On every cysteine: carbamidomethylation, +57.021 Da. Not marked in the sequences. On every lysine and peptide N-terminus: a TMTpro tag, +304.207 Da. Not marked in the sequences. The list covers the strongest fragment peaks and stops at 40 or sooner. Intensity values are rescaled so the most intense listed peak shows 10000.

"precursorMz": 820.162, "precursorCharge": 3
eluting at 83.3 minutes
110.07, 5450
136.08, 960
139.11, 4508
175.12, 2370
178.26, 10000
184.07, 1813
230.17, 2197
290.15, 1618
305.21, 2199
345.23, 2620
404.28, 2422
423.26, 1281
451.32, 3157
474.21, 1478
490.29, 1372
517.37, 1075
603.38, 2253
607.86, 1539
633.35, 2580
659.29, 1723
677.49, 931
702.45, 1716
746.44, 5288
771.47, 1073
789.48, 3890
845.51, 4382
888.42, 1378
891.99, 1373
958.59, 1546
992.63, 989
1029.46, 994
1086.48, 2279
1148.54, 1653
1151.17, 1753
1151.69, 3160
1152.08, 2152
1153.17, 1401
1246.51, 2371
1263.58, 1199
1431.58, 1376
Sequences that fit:
* VSADEDLKLSDLLK - fairly high
Chemical formula: C91[13C]21H191N19[15N]6O34
Backbone bonds with an ion: 4 of 13
Taxon: Mus musculus
Neutral mass: 2457.464 Da
Residues whose order the peaks leave open: S2-K8, L9-D11
Peak labels:
110.07, 5450 "n/a"
136.08, 960 "n/a"
139.11, 4508 "n/a"
175.12, 2370 "n/a"
178.26, 10000 "n/a"
184.07, 1813 "n/a"
230.17, 2197 "n/a"
290.15, 1618 "n/a"
305.21, 2199 "intact tag"
345.23, 2620 "n/a"
404.28, 2422 "b(1)"
423.26, 1281 "n/a"
451.32, 3157 "y(1)"
474.21, 1478 "n/a"
490.29, 1372 "n/a"
517.37, 1075 "n/a"
603.38, 2253 "n/a"
607.86, 1539 "n/a"
633.35, 2580 "n/a"
659.29, 1723 "n/a"
677.49, 931 "y(3)"
702.45, 1716 "n/a"
746.44, 5288 "n/a"
771.47, 1073 "n/a"
789.48, 3890 "n/a"
845.51, 4382 "n/a"
888.42, 1378 "n/a"
891.99, 1373 "n/a"
958.59, 1546 "n/a"
992.63, 989 "y(6)"
1029.46, 994 "n/a"
1086.48, 2279 "n/a"
1148.54, 1653 "n/a"
1151.17, 1753 "n/a"
1151.69, 3160 "n/a"
1152.08, 2152 "n/a"
1153.17, 1401 "n/a"
1246.51, 2371 "n/a"
1263.58, 1199 "n/a"
1431.58, 1376 "n/a"

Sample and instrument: Sampled organism(s): Mus musculus. Sample conditions: material: heart. Peptides were produced with trypsin as the protease. MS2 spectra: HCD, acquired on Orbitrap Fusion Lumos.